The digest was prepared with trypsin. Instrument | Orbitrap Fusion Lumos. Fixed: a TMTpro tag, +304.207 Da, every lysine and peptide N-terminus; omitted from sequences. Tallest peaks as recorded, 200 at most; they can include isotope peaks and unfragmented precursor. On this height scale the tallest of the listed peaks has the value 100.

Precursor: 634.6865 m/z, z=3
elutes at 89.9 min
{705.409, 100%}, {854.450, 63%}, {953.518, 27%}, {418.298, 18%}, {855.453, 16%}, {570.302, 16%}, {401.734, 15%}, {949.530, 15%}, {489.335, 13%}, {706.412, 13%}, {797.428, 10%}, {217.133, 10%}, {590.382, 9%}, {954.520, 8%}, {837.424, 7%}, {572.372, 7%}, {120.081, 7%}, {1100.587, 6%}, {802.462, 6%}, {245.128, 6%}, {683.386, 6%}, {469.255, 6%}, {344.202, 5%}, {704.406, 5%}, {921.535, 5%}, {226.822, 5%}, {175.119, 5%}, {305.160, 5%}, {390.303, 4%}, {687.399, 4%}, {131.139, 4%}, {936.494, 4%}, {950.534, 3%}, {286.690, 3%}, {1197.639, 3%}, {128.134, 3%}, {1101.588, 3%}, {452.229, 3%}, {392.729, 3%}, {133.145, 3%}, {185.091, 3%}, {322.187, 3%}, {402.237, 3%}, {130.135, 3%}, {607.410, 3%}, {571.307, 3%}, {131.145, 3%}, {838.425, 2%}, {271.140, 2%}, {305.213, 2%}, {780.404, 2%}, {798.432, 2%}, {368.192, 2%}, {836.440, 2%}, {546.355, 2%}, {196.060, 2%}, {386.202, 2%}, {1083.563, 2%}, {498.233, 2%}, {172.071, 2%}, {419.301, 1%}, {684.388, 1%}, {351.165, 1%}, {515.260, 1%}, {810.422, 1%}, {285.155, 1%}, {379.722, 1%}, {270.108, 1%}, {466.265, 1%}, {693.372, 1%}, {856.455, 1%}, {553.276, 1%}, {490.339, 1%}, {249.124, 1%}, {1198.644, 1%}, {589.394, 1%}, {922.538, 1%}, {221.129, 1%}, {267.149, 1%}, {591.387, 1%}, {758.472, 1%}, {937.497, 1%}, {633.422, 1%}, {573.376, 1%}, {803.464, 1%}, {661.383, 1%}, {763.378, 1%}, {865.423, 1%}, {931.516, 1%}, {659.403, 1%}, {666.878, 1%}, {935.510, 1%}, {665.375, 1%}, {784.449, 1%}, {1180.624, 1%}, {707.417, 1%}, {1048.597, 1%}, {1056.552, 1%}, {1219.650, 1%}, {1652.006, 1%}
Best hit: IATDPFVGNLTFFR
Certainty: 99%
Mods: only the fixed ones
Formula: C84[13C]7H137N19[15N]2O23
Calculated monoisotopic mass: 1901.0372 Da
Precursor mass error: +0.3 ppm
Share of listed intensity explained: 87%
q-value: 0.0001
Assignments: 175.119 (y1); 322.187 (y2); 469.255 (y3); 570.302 (y4); 683.386 (y5); 797.428 (y6); 854.450 (y7); 953.518 (y8); 1100.587 (y9); 1197.639 (y10); 418.298 (b1); 489.335 (b2); 590.382 (b3); 705.409 (b4); 802.462 (b5); 949.530 (b6); 1048.597 (b7); 305.160 (y2-NH3); 452.229 (y3-NH3); 553.276 (y4-NH3); 665.375 (y5-H2O); 780.404 (y6-NH3); 836.440 (y7-H2O); 837.424 (y7-NH3); 935.510 (y8-H2O); 936.494 (y8-NH3); 1083.563 (y9-NH3); 572.372 (b3-H2O); 687.399 (b4-H2O); 784.449 (b5-H2O); 931.516 (b6-H2O); 390.303 (a1); 921.535 (a6); 172.071 (int(GN)); 217.133 (int(PF-CO)); 221.129 (int(TF-CO)); 245.128 (int(PF)); 249.124 (int(TF)); 271.140 (int(VGN)); 285.155 (int(GNL)); 386.202 (int(GNLT)); 515.260 (int(PFVGN)); 120.081 (immonium F); 305.213 (cleaved tag); 128.134 (reporter); 130.135 (reporter); 131.139 (reporter); 131.145 (reporter); 133.145 (reporter); 419.301 (b1 isotope); 490.339 (b2 isotope); 571.307 (y4 isotope); 573.376 (b3-H2O isotope); 591.387 (b3 isotope); 684.388 (y5 isotope); 706.412 (b4 isotope); 707.417 (b4 2nd isotope); 798.432 (y6 isotope); 803.464 (b5 isotope); 838.425 (y7-NH3 isotope); 855.453 (y7 isotope); 856.455 (y7 2nd isotope); 922.538 (a6 isotope); 937.497 (y8-NH3 isotope); 950.534 (b6 isotope); 954.520 (y8 isotope); 1101.588 (y9 isotope); 1198.644 (y10 isotope)